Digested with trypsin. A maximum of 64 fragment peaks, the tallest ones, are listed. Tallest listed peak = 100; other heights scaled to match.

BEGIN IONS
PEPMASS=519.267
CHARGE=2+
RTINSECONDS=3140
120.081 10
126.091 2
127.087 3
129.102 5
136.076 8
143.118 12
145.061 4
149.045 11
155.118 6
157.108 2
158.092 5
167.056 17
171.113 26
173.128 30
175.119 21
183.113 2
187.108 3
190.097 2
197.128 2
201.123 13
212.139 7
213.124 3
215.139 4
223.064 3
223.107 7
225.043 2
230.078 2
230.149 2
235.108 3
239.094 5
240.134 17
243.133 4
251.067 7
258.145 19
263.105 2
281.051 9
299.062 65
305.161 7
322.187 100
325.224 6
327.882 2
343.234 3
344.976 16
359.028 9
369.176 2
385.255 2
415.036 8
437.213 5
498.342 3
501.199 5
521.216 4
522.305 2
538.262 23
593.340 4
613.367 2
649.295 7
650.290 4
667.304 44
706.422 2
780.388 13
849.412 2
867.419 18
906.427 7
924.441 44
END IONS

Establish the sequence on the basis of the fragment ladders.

The neutral mass calculated from the precursor m/z 519.267 and charge 2+ is 1036.519 Da.

Start at 19.018 (water plus a proton) and follow the y series from the C-terminus:
y1 175.119: +156.101 = R
y2 322.187: +147.068 = F
y3 437.213: +115.026 = D
y4 538.262: +101.049 = T
y5 667.304: +129.042 = E
y6 780.388: +113.084 = L/I
y7 867.419: +87.031 = S
y8 924.441: +57.022 = G
MH+ minus the last y ion: 113.09 = L/I

b ions read from the N-terminal end; the starting point is a proton (1.007):
b2 171.113: +170.106 = a gap that may be A + V, or G + L/I (this step gives no order)
b3 258.145: +87.032 = S

Sequence matched: LGSLETDFR (theoretical mass 1036.519 Da). Caveat: nothing in these steps tells L from I.

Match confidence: 99%
Identified fragments: 322.187 [y2], 667.304 [y5], 924.441 [y8], 173.128 [SL-CO internal], 171.113 [b2], 538.262 [y4], 175.119 [y1], 258.145 [b3], 867.419 [y7], 240.134 [b3-H2O], 201.123 [SL internal], 780.388 [y6], 143.118 [a2], 120.081 [imm(F)], 649.295 [y5-H2O], 305.161 [y2-NH3], 906.427 [y8-H2O], 437.213 [y3], 158.092 [y1-NH3], 145.061 [GS internal], 215.139 [LE-CO internal], 243.133 [LE internal], 230.149 [a3], 849.412 [y7-H2O], 157.108 [y1-H2O], 183.113 [SL-H2O internal]